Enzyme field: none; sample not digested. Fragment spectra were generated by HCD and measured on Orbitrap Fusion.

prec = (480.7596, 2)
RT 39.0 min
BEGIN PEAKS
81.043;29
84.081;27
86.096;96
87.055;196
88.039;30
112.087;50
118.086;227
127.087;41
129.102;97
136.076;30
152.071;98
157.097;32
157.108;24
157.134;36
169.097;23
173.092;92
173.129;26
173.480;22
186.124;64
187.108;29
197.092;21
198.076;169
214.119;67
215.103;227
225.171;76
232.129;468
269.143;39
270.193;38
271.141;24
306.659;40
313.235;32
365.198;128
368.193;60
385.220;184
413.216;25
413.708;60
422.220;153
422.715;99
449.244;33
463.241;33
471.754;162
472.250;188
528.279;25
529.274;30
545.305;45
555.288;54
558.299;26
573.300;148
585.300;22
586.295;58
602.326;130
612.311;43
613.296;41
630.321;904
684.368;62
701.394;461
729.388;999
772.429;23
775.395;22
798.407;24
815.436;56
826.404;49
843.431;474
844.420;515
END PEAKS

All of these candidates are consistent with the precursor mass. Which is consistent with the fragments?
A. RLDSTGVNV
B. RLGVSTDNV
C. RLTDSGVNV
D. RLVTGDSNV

The answer is A. Matched b and y ions: 11 for A, 7 for B, 9 for C and 7 for D.

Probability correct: 99%
Fragment assignments: y1 (118.086); y2 (232.129); b2 (270.193); b3 (385.220); b4 (472.250); b5 (573.300); b6 (630.321); b7 (729.388); b7(2+) (365.198); b8 (843.431); b8(2+) (422.220); y2-H2O (214.119); y2-NH3 (215.103); b3-NH3 (368.193); b5-H2O (555.288); b6-H2O (612.311); b6-NH3 (613.296); b6-H2O(2+) (306.659); b8-NH3 (826.404); b8-H2O(2+) (413.216); b8-NH3(2+) (413.708); a5 (545.305); a6 (602.326); a7 (701.394); a8 (815.436); prec-H2O(2+) (471.754); int GV-CO (129.102); int GV (157.097); int GVN (271.141); immonium L/I (86.096); immonium N (87.055); immonium D (88.039); immonium R-NH3 (112.087)